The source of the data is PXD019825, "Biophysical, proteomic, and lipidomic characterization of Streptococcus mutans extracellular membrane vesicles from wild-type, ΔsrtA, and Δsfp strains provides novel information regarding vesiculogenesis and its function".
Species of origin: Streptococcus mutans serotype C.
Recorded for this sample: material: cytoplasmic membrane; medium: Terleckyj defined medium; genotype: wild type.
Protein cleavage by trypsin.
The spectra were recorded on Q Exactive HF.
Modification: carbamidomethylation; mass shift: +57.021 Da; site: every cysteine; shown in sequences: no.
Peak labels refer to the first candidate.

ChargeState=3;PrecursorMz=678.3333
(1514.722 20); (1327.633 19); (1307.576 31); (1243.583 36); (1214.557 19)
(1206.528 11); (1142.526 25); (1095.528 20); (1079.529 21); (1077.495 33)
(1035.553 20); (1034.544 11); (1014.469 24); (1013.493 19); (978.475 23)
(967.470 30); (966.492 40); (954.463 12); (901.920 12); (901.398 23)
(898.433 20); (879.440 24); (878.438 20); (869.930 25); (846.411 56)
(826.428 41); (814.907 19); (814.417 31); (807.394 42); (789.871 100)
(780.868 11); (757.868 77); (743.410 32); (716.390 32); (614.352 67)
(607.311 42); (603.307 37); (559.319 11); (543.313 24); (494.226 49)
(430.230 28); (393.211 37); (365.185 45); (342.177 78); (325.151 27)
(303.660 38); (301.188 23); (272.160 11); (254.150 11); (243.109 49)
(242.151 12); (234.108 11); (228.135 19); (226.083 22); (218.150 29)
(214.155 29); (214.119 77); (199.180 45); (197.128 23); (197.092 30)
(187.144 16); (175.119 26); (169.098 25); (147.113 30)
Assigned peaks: 147.11 y1 +K; 218.15 y2 +A; 365.19 y3 +M(ox); 494.23 y4 +E; 607.31 y5 +I; 807.39 y7 +EA; 954.46 y8 +F; 1206.53 y10 +E(na)T; 1307.58 y11 +T; 789.87 y14²⁺ +GTL; 846.41 y15²⁺ +I; 967.47 y17²⁺ +NQ; 214.12 b2 +VN; 342.18 b3 +Q; 978.48 b9; 1079.53 b10 +T; 301.19 y3-CH4SO; 430.23 y4-CH4SO; 543.31 y5-CH4SO; 614.35 y6-CH4SO; 1142.53 y10-CH4SO; 1243.58 y11-CH4SO; 757.87 y14-CH4SO²⁺; 780.87 y14-H2O²⁺; 814.42 y15-CH4SO²⁺; 901.92 y16-NH3²⁺; 197.09 b2-NH3; 325.15 b3-NH3; 254.15 internal IGT-H2O; 272.16 internal IGT
Suggested sequence: VNQIGTLTETFEAIEM(ox)AK plus a sodium ion in place of a proton (+21.982 Da), site not determined
Match confidence: 0.90
Other possibilities: n/a
Protein: Enolase (eno, Q8DTS9)
Observed mass: 2031.978 Da